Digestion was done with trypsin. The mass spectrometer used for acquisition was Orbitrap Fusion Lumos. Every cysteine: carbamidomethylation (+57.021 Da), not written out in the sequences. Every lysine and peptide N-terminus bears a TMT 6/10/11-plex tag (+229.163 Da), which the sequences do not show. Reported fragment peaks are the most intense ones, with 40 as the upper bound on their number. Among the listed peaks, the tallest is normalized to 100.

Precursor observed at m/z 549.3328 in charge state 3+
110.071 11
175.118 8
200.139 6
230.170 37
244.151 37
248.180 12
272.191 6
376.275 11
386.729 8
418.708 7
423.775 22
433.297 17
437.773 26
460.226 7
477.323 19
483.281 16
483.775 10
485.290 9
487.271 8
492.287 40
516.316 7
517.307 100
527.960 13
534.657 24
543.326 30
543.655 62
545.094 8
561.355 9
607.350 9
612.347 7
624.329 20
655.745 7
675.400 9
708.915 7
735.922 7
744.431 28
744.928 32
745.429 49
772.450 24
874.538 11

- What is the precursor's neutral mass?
  Subtract 1.00728 from the m/z and multiply the result by 3: 1644.977 Da.

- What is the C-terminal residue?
  K = lysine.

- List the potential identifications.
  KEGTPNQGK [secure, 99%]

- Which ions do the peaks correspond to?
  precursor-NH3³⁺ = 543.655, cleaved tag = 230.170, b6²⁺ = 543.326, b4²⁺ = 437.773, y5 = 772.450, y2 = 433.297, b4 = 874.538, y1 = 376.275, y4 = 675.400, b7²⁺ = 607.350, y3 = 561.355, y5²⁺ = 386.729

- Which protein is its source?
  Ribosome receptor lysine/proline rich domain-containing protein (RRBP1, A0ABI7VW53), residues 537 to 545.

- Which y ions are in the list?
  y1, y2, y3, y4 and y5.